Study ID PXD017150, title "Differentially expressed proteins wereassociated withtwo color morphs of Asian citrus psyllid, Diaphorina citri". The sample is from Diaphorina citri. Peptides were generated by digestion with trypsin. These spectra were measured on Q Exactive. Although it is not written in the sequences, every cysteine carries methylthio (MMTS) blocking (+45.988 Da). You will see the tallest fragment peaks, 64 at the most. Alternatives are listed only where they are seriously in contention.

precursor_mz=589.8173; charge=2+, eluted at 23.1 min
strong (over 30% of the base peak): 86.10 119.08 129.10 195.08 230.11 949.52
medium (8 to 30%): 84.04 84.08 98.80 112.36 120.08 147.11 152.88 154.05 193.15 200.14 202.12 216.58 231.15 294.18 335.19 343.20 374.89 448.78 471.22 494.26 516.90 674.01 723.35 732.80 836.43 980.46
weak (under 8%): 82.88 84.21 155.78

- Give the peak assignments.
  y_1 +K (147.11) | y_3 +ST (335.19) | y_7 (723.35) | y_8 +I (836.43) | y_9 +L (949.52) | b_2 +TQ (230.11) | b_3 +L (343.20) | y_1-H2O (129.10) | a_2 (202.12) | imm(Q-NH3) (84.04) | imm(K-NH3) (84.08) | imm(L/I) (86.10)

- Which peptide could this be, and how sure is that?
  TQLIDSSVSTK (prob. 0.99)